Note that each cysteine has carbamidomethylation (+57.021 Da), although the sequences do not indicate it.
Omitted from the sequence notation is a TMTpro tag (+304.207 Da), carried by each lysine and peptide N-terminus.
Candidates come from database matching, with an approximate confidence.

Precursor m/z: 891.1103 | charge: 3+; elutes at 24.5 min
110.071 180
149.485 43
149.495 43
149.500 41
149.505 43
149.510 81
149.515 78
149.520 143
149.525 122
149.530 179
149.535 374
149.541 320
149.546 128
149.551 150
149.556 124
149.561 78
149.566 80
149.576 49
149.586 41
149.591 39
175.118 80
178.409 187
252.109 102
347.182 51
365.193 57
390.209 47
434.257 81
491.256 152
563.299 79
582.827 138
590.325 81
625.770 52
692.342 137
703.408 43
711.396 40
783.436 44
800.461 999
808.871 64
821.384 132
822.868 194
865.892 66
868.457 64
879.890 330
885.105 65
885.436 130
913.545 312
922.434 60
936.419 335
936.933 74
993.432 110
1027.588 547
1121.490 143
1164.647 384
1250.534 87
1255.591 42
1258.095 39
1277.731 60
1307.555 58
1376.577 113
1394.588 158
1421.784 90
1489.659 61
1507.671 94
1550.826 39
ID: EEEEDGQEGSIHNLPLVTSQR - 99%
PTMs: only the fixed ones
Formula: C105[13C]7H180N30[15N]2O43
Monoisotopic mass: 2670.3058 Da
Error: +1.2 ppm
Intensity explained: 67%
Cleavages seen: 19 of 20
Organism: Homo sapiens
Precursor neutral mass: 2670.309 Da
Stretches of unproven order: S19-Q20
Peak labels:
110.071 180 imm. H
149.485 43 unassigned
149.495 43 unassigned
149.500 41 unassigned
149.505 43 unassigned
149.510 81 unassigned
149.515 78 unassigned
149.520 143 unassigned
149.525 122 unassigned
149.530 179 unassigned
149.535 374 unassigned
149.541 320 unassigned
149.546 128 unassigned
149.551 150 unassigned
149.556 124 unassigned
149.561 78 unassigned
149.566 80 unassigned
149.576 49 unassigned
149.586 41 unassigned
149.591 39 unassigned
175.118 80 y1
178.409 187 unassigned
252.109 102 internal HN
347.182 51 unassigned
365.193 57 internal IHN
390.209 47 y3
434.257 81 b1
491.256 152 y4
563.299 79 b2
582.827 138 y10 2+
590.325 81 y5
625.770 52 unassigned
692.342 137 b3
703.408 43 y6
711.396 40 y13 2+
783.436 44 y7-NH3
800.461 999 y7
808.871 64 unassigned
821.384 132 b4
822.868 194 b12 2+
865.892 66 unassigned
868.457 64 y16 2+
879.890 330 b13 2+
885.105 65 p-H2O 3+
885.436 130 p-NH3 3+
913.545 312 y8
922.434 60 unassigned
936.419 335 b5
936.933 74 unassigned
993.432 110 b6
1027.588 547 y9
1121.490 143 b7
1164.647 384 y10
1250.534 87 b8
1255.591 42 unassigned
1258.095 39 unassigned
1277.731 60 y11
1307.555 58 b9
1376.577 113 b10-H2O
1394.588 158 b10
1421.784 90 y13
1489.659 61 b11-H2O
1507.671 94 b11
1550.826 39 y14

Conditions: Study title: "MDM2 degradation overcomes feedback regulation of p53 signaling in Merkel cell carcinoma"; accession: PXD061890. The sample material stems from Homo sapiens. Peptides were generated by digestion with trypsin. Data were collected with HCD fragmentation on Orbitrap Fusion Lumos.